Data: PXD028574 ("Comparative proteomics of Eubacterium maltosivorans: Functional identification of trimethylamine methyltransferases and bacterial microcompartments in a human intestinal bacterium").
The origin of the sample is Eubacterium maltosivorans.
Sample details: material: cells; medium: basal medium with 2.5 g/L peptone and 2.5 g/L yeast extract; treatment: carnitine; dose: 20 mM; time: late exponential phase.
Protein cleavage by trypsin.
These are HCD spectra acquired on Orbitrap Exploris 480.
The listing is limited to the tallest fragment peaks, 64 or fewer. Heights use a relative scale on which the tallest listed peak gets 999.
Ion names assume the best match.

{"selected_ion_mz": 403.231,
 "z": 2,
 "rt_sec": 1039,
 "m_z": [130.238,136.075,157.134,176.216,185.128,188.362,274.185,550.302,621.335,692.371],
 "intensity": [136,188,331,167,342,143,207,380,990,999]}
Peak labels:
274.19: y2 +VR
550.30: y4 +FE
621.34: y5 +A
692.37: y6 +A
185.13: b2 +IA
157.13: a2
Candidate: IAAFEVR
P(correct): 0.99
Alternatives: n/a
Chemical formula: C37H60N10O10; Matched intensity: 84%; From protein: Lactate dehydrogenase (CPZ25_012610, A0A4P9C944); Residues: 4-10; Observed mass: 804.447 Da; Stretches of unproven order: F4-E5, V6-R7